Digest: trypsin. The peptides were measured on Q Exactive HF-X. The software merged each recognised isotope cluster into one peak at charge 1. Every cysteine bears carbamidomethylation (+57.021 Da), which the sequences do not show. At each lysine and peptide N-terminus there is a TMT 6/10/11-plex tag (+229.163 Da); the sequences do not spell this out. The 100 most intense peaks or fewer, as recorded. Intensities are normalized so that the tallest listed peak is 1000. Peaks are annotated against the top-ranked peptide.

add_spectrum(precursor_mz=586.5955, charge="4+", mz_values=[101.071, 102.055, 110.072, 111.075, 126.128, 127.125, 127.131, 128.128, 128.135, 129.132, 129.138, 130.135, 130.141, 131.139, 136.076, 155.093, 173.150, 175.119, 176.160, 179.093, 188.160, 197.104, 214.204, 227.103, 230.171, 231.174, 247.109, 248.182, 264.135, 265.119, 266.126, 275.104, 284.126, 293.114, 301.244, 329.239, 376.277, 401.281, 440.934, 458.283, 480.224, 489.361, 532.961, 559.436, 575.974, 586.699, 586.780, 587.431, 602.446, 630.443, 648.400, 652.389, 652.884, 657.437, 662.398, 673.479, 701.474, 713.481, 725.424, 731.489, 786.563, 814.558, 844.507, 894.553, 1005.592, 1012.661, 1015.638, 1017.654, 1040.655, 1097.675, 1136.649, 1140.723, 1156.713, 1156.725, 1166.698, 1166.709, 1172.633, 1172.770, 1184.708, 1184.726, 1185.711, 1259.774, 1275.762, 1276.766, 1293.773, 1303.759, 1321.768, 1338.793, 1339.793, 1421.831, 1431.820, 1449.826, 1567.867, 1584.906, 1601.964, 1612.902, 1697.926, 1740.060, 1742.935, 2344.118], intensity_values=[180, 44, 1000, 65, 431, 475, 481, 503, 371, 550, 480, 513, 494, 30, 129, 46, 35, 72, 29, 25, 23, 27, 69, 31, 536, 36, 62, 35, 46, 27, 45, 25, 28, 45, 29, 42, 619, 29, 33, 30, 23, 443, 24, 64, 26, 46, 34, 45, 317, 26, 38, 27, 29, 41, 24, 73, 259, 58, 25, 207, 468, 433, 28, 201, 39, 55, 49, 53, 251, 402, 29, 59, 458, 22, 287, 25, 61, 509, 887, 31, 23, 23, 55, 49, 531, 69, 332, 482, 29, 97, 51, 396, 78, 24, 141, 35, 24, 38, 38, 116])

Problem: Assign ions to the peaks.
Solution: {"376.277": "y1", "489.361": "y2", "602.446": "y3", "731.489": "y4", "894.553": "y5", "701.474": "b2", "814.558": "b3", "1040.655": "b5", "1097.675": "b6", "1184.708": "b7", "1321.768": "b8", "1449.826": "b9", "725.424": "b9 2+", "1612.902": "b10", "713.481": "y4-H2O", "1005.592": "y6-NH3", "1166.698": "b7-H2O", "1303.759": "b8-H2O", "1431.820": "b9-H2O", "559.436": "a1", "673.479": "a2", "786.563": "a3", "1012.661": "a5", "1156.713": "a7", "1293.773": "a8", "1421.831": "a9", "1584.906": "a10", "227.103": "internal PE", "265.119": "internal YE-CO", "266.126": "internal HQ", "275.104": "internal YE-H2O", "284.126": "internal PEG", "293.114": "internal YE", "101.071": "Q immonium", "102.055": "E immonium", "110.072": "H immonium", "136.076": "Y immonium", "230.171": "cleaved tag", "126.128": "reporter ion", "127.125": "reporter ion", "127.131": "reporter ion", "128.128": "reporter ion", "128.135": "reporter ion", "129.132": "reporter ion", "129.138": "reporter ion", "130.135": "reporter ion", "130.141": "reporter ion", "131.139": "reporter ion", "111.075": "H immonium isotope", "231.174": "cleaved tag isotope", "1185.711": "b7 isotope"}

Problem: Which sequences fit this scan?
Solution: KNIPEGSHQYELLK (0.99)

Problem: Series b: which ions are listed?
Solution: b2, b3, b5, b6, b7, b8, b9 and b10.

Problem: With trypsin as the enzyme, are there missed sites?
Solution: Count: 1. Location: after K1.